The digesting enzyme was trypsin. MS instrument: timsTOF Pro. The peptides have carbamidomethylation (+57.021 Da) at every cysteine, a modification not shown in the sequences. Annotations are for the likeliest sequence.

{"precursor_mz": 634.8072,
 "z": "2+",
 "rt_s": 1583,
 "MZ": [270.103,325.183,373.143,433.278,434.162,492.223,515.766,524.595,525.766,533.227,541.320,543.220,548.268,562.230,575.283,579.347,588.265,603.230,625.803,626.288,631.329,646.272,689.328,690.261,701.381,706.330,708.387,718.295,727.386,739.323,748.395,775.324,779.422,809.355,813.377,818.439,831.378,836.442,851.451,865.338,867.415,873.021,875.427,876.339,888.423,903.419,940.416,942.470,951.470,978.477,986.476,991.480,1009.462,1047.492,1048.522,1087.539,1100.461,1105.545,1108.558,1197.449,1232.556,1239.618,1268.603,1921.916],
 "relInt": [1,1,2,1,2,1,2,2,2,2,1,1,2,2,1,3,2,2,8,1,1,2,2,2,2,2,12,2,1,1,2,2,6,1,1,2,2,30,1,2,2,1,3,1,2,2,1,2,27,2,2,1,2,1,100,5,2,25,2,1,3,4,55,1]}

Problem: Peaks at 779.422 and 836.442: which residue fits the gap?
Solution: The two peaks differ by 57.020; this matches glycine (G), residue mass 57.021.

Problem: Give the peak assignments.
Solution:
mz,ion
579.35,y5+
708.39,y6+
779.42,y7+
836.44,y8+
951.47,y9+
1048.52,y10+
1105.55,y11+
690.26,b7+
818.44,y8-H2O+
515.77,y10-H2O++
1087.54,y11-H2O+
543.22,b6-H2O+
625.80,parent-H2O++
626.29,parent-NH3++
1268.60,parent+

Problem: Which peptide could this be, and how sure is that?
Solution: YGPDGAEFTLAK
Assignment confidence: 99%
Not ruled out: nothing close

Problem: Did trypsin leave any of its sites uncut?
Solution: No.